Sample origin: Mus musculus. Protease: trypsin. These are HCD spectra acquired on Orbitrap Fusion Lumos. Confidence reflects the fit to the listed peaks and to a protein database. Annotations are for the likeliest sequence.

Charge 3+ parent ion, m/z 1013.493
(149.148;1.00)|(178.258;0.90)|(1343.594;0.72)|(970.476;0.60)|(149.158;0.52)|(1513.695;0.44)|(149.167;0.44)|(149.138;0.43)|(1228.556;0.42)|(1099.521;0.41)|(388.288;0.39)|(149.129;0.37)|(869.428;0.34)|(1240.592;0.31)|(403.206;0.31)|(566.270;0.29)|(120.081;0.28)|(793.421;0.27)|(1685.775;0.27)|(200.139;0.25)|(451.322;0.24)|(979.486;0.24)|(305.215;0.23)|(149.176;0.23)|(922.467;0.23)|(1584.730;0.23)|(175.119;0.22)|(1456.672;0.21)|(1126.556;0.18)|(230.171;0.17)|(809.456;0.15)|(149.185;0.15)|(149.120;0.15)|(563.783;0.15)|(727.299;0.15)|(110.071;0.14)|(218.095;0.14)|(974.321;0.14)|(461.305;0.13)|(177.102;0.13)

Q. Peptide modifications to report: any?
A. Yes. Present: a TMTpro tag on K3.

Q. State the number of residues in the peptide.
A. The peptide has 25 residues.

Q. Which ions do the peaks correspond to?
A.
175.119 y(1)
403.206 y(4)
566.270 y(5)
869.428 y(8)
970.476 y(9)
1099.521 y(10)
1228.556 y(11)
1343.594 y(12)
1456.672 y(13)
1513.695 y(14)
1584.730 y(15)
1685.775 y(16)
793.421 b(4)
922.467 b(5)
979.486 b(6)
1126.556 b(7)
563.783 b(7)(2+)
1240.592 b(8)
218.095 a(2)
120.081 F immonium
305.215 cleaved tag

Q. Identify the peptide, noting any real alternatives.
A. NMK[+304.2071]DEGFNITAGIDEETGFVYGGNR 0.99

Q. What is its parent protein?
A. Glycogen debranching enzyme (Agl, F8VPN4), residues 1229 to 1253.

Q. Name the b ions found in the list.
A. b4, b5, b6, b7 and b8.